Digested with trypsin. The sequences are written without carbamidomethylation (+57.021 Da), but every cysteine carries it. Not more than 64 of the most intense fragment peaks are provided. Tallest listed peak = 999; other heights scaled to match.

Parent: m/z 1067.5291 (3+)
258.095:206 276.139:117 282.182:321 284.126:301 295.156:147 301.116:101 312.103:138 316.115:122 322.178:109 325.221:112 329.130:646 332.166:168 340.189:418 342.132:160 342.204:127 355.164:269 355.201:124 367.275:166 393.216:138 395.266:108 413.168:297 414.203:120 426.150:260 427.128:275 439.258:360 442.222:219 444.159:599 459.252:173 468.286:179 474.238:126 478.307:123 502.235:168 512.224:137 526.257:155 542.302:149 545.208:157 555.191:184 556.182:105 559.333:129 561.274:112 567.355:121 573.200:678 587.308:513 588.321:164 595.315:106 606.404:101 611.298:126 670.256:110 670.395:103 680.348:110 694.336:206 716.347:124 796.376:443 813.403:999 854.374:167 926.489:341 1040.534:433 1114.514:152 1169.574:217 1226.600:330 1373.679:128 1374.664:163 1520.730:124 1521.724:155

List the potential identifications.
{"CPADEPLAIM[Oxidation]KPEIVFFGENLPEQFHR": "98%"}

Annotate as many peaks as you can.
459.25  y3
587.31  y4
716.35  y5
813.40  y6
926.49  y7
1040.53  y8
1169.57  y9
1226.60  y10
1373.68  y11
1520.73  y12
258.10  b2
329.13  b3
444.16  b4
573.20  b5
670.26  b6
854.37  b8
1114.51  b10
295.16  y2-NH3
442.22  y3-NH3
796.38  y6-NH3
426.15  b4-H2O
555.19  b5-H2O
545.21  a5
276.14  int. M[Oxidation]K
282.18  int. PLA
284.13  int. PAD
301.12  int. GEN
316.12  int. ADE
322.18  int. EPL-H2O
332.17  int. AIM[Oxidation]
340.19  int. EPL
342.13  int. DEP
342.20  int. EIV
355.16  int. PEQ
355.20  int. KPE
395.27  int. PLAI
413.17  int. PADE
414.20  int. GENL
439.26  int. PEIV
468.29  int. KPEI
502.24  int. M[Oxidation]KPE
542.30  int. PLAIM[Oxidation]
670.40  int. PLAIM[Oxidation]K
1521.72  y12+i

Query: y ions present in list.
y3, y4, y5, y6, y7, y8, y9, y10, y11 and y12.

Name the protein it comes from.
NAD-dependent protein deacetylase sirtuin-1 (SIRT1, Q96EB6), residues 398 to 424.

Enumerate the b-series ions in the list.
b2, b3, b4, b5, b6, b8 and b10.